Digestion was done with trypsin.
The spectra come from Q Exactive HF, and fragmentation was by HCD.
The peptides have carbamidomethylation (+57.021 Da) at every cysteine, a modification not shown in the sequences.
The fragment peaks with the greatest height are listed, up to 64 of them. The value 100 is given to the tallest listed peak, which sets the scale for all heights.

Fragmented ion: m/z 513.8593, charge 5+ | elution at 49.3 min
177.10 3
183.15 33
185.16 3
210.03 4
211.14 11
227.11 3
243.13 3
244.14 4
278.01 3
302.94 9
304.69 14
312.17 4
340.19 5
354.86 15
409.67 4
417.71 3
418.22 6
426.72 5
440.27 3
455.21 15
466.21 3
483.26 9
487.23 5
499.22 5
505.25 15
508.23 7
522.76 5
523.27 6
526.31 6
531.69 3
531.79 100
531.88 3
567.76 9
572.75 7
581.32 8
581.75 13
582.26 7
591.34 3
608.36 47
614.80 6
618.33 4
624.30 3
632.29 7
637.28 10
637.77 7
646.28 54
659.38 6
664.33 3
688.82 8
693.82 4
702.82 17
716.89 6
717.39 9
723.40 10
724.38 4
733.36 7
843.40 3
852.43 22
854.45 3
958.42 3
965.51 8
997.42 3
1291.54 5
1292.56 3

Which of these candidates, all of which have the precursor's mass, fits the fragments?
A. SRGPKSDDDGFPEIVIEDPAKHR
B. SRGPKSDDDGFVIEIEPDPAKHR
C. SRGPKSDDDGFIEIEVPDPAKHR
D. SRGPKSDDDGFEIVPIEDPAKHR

Answer D: SRGPKSDDDGFEIVPIEDPAKHR.

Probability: 99%
Peak assignments: 531.79 is y9^2+, 646.28 is b12^2+, 608.36 is y5, 183.15 is int(PI-CO), 852.43 is y7, 702.82 is b13^2+, 455.21 is int(PIED), 354.86 is y9^3+, 304.69 is y5^2+, 211.14 is int(PI), 723.40 is y6, 637.28 is b12-H2O^2+, 483.26 is y8^2+, 965.51 is y8, 581.32 is y10^2+, 508.23 is b10^2+, 572.75 is b11-H2O^2+, 637.77 is b12-NH3^2+, 526.31 is b5, 1291.54 is b12, 499.22 is b10-H2O^2+, 340.19 is int(PIE), 426.72 is y7^2+, 312.17 is y2, 693.82 is b13-H2O^2+, 244.14 is b2, 227.11 is b2-NH3, 591.34 is y5-NH3, 843.40 is b8, 958.42 is b9, 243.13 is int(EI), 440.27 is y3